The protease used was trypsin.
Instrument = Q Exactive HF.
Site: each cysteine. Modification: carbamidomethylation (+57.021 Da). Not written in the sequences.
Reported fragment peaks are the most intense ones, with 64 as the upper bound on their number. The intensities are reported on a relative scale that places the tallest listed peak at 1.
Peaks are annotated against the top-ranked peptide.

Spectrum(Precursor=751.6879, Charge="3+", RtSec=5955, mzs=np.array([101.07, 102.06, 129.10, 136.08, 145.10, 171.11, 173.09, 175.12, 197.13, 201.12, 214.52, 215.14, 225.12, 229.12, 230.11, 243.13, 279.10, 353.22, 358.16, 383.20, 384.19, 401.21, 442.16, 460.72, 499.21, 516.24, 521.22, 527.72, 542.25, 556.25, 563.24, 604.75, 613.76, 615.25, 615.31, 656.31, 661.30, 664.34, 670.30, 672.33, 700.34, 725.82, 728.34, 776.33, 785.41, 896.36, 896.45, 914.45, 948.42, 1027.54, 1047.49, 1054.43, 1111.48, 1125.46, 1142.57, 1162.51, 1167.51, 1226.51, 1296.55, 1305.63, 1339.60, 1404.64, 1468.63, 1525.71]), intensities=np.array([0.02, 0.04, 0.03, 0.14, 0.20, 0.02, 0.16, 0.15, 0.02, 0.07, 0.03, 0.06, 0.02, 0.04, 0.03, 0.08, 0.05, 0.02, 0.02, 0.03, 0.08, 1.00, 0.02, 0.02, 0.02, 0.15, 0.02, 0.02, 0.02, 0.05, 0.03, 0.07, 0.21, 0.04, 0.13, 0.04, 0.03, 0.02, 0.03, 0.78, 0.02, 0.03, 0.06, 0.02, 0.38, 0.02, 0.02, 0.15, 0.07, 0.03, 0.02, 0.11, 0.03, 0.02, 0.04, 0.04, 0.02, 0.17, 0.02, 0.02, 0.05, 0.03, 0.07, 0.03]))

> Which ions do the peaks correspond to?
immonium E: 102.06
immonium Y: 136.08
a2: 145.10
internal-IG: 171.11
b2: 173.09
y1: 175.12
internal-DL-CO: 201.12
internal-LE-CO: 215.14
internal-LE-H2O: 225.12
internal-DL: 229.12
b3: 230.11
internal-LE: 243.13
internal-YD: 279.10
internal-DLE: 358.16
y3-H2O: 383.20
y3-NH3: 384.19
y3: 401.21
internal-YYD: 442.16
y4-NH3: 499.21
y4: 516.24
internal-YDLE: 521.22
b11-H2O++: 604.75
b11++: 613.76
b6: 615.25
y5: 615.31
b12-H2O++: 661.30
b7-CH4SO: 664.34
b12++: 670.30
y6: 672.33
a7: 700.34
b13-H2O++: 725.82
b7: 728.34
y7: 785.41
y8-H2O: 896.45
y8: 914.45
b9: 948.42
y9: 1027.54
b10-CH4SO: 1047.49
b10: 1111.48
y10: 1142.57
b11-CH4SO: 1162.51
b11: 1226.51
y11: 1305.63
b12: 1339.60
b13-CH4SO: 1404.64
b13: 1468.63
y13: 1525.71

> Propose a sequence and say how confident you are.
{"TAGTM[Oxidation]HIGYYDLELGVDPER": "secure"}

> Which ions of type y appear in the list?
y1, y3, y4, y5, y6, y7, y8, y9, y10, y11 and y13.